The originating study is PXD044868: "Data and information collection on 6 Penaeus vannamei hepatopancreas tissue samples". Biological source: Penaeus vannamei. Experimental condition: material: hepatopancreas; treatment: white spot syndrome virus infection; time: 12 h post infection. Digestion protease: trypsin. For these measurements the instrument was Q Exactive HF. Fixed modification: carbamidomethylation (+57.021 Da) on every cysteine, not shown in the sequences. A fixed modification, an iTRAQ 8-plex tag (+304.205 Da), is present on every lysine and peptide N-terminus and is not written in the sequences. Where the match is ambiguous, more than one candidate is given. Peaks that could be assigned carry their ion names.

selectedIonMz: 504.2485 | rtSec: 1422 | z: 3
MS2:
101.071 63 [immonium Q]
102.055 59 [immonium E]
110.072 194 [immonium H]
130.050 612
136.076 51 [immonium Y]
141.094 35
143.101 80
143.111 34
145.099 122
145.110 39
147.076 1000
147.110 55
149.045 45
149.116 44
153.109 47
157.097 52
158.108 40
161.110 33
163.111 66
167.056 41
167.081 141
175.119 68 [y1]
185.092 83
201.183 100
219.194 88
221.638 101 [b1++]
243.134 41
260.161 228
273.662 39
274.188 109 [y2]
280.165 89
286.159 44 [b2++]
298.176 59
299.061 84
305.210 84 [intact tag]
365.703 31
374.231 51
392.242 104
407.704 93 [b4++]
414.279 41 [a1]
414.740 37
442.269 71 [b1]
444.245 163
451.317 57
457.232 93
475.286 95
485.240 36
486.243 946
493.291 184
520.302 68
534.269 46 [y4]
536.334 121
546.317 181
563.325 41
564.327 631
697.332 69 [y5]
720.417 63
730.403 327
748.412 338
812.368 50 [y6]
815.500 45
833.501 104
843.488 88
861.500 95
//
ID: HEQDYMEVR [good, 90%]
Mods: only the fixed ones; Mass error: +3.2 ppm; Protein: Suppressor enhancer of lin-12 protein 9 (C7M84_004195, A0A423TL35); Stretches of unproven order: M6-E7